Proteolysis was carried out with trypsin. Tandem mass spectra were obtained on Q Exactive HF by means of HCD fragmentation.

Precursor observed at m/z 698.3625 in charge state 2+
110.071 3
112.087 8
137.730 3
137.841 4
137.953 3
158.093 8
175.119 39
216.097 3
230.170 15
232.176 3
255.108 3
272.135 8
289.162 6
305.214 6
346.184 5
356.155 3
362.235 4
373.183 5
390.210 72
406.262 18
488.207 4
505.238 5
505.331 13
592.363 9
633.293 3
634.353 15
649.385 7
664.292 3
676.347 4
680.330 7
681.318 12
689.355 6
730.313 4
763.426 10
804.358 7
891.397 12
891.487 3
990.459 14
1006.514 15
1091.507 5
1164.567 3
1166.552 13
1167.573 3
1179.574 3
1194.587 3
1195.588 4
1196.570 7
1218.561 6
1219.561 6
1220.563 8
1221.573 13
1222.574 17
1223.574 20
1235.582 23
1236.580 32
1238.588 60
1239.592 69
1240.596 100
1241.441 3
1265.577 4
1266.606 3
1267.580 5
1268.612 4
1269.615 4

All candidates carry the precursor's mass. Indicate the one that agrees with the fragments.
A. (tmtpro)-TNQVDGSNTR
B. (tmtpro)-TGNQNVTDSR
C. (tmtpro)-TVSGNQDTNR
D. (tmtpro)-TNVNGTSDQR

C ((tmtpro)-TVSGNQDTNR). Matching b and y ions: 5 for A, 3 for B, 15 for C and 5 for D.

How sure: very high
Peak assignments: 175.119 [y1 +R]; 289.162 [y2 +N]; 390.210 [y3 +T]; 505.238 [y4 +D]; 633.293 [y5 +Q]; 804.358 [y7 +GN]; 891.397 [y8 +S]; 990.459 [y9 +V]; 406.262 [b1 +(tmtpro)-T]; 505.331 [b2 +V]; 592.363 [b3 +S]; 649.385 [b4 +G]; 763.426 [b5 +N]; 891.487 [b6 +Q]; 1006.514 [b7 +D]; 158.093 [y1-NH3]; 272.135 [y2-NH3]; 373.183 [y3-NH3]; 488.207 [y4-NH3]; 730.313 [y6-NH3]; 689.355 [parent-H2O 2+]; 112.087 [immonium R-NH3]; 305.214 [whole tag]